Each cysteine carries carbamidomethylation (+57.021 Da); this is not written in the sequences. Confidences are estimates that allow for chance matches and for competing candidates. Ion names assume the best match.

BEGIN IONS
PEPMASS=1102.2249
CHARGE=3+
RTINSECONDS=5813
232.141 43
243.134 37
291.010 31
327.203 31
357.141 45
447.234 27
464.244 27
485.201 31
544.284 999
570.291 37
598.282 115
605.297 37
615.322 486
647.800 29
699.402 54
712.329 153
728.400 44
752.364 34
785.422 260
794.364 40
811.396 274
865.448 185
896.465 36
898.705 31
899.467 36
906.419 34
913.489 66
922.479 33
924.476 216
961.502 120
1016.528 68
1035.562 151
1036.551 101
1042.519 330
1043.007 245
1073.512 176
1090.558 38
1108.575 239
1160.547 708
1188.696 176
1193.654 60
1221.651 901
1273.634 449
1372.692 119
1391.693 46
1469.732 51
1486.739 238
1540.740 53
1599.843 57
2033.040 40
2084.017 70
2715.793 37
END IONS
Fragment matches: y2 +GR at 232.141, y4 +SQ at 447.234, y5 +P at 544.284, y6 +A at 615.322, y7 +L at 728.400, y8 +G at 785.422, y9 +Q at 913.489, y10 +C at 1073.512, y11 +S at 1160.547, y12 +I at 1273.634, y13 +V at 1372.692, y14 +N at 1486.739, y15 +L at 1599.843, y20 at 2084.017, y20^2 at 1042.519, b7 at 699.402, b9 +FD at 961.502, b10 +F at 1108.575, b11 +I at 1221.651, b19^2 at 1016.528, y9-17 at 896.465, y14-17 at 1469.732, b10-18 at 1090.558, a11 at 1193.654, LNV internal at 327.203, PGSD internal at 357.141, PGSDQ internal at 485.201, PGSDQL internal at 598.282
Ranking: {"SVGIKDVFDFIPGSDQLNVISCQGLAPSQGR": 0.99}
PTMs: only the fixed ones
Theoretical neutral mass: 3303.6558 Da
Bond coverage: 17 of 30
Species: Homo sapiens

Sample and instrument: The specimen is from Homo sapiens. Sample conditions: material: lung tissue; clinical group: adjacent non-malignant lung tissue; method: nanoLC-MS/MS, Q Exactive Plus, data-dependent, label-free. Tandem mass spectra were obtained by HCD.